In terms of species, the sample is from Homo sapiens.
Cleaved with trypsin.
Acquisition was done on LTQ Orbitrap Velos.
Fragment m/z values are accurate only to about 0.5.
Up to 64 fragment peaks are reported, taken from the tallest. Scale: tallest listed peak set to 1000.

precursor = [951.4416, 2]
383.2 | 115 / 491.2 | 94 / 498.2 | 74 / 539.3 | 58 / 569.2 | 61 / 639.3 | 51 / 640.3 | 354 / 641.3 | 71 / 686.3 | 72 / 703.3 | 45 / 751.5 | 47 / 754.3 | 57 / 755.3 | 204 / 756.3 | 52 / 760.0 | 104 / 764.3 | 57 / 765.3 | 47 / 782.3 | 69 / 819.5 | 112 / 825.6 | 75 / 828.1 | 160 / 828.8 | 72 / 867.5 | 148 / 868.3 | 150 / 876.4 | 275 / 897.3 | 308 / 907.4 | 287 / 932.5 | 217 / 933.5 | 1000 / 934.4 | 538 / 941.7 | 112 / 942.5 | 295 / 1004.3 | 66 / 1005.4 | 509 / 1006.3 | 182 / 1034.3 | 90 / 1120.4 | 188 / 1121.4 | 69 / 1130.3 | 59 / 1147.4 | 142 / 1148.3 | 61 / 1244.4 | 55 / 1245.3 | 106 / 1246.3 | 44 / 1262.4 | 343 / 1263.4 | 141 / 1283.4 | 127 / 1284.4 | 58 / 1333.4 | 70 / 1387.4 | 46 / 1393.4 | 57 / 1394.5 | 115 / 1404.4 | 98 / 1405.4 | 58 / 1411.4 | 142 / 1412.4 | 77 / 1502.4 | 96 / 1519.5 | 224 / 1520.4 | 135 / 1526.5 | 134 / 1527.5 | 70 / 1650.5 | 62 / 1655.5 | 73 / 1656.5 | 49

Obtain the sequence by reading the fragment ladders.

The precursor is at m/z 951.4416, its charge is 2+, and its neutral mass is 1900.869 Da.

Reading from the C-terminal end, the y series starts at water plus a proton (19.018):
y? 383.2: +364.2 = a gap (residues unknown)
y? 498.2: +115.0 = D
y? 569.2: +71.0 = A
y? 640.3: +71.1 = A
y? 755.3: +115.0 = D
y? 868.3: +113.0 = L/I
y? 1005.4: +137.1 = H
y? 1120.4: +115.0 = D
y? 1283.4: +163.0 = Y
y? 1411.4: +128.0 = K/Q
y? 1526.5: +115.1 = D
y? 1655.5: +129.0 = E
Difference between MH+ and the last y ion: 246.4 = a gap consistent with D + M, or F + V, or M(+15.99) + V

The b-ion series, read from the N-terminus, with a start of 1.007 (one proton):
b? 491.2: +490.2 = a gap (residues unknown)
b? 782.3: +291.1 = a gap consistent with C(+57.02) + M, or K/Q + Y
b? 897.3: +115.0 = D
b? 1034.3: +137.0 = H
b? 1147.4: +113.1 = L/I
b? 1262.4: +115.0 = D
b? 1333.4: +71.0 = A
b? 1404.4: +71.0 = A
b? 1519.5: +115.1 = D
b? 1650.5: +131.0 = M
Delta (MH+ - H2O - last b): 233.4 = a gap (residues unknown)

Sequence with mass gaps: [246.4 Da]ED(K/Q)YDHLDAADM[233.4 Da]. L = Leu or Ile.

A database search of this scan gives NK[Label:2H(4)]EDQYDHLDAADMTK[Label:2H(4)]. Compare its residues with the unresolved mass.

- NK[Label:2H(4)]: calculated 246.163, observed 246.4
- TK[Label:2H(4)]: calculated 233.168, observed 233.4
The peptide's calculated mass is 1900.871 Da.

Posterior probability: 0.99
Fragment matches:
y3 383.2
b4 491.2
y4 498.2
y5 569.2
y6 640.3
y6 isotope 641.3
a6 754.3
y7 755.3
y7 isotope 756.3
b6-H2O 764.3
b6 782.3
y14-H2O++ 819.5
y14++ 828.1
y8 868.3
b15++ 876.4
b7 897.3
p-H2O++ 942.5
y9 1005.4
y9 isotope 1006.3
b8 1034.3
y10 1120.4
y10 isotope 1121.4
b9-NH3 1130.3
b9 1147.4
b9 isotope 1148.3
b10-H2O 1244.4
b10-NH3 1245.3
b10-NH3 isotope 1246.3
b10 1262.4
b10 isotope 1263.4
y11 1283.4
y11 isotope 1284.4
b11 1333.4
b12-NH3 1387.4
y12-H2O 1393.4
y12-NH3 1394.5
b12 1404.4
b12 isotope 1405.4
y12 1411.4
y12 isotope 1412.4
b13-NH3 1502.4
b13 1519.5
b13 isotope 1520.4
y13 1526.5
y13 isotope 1527.5
b14 1650.5
y14 1655.5
y14 isotope 1656.5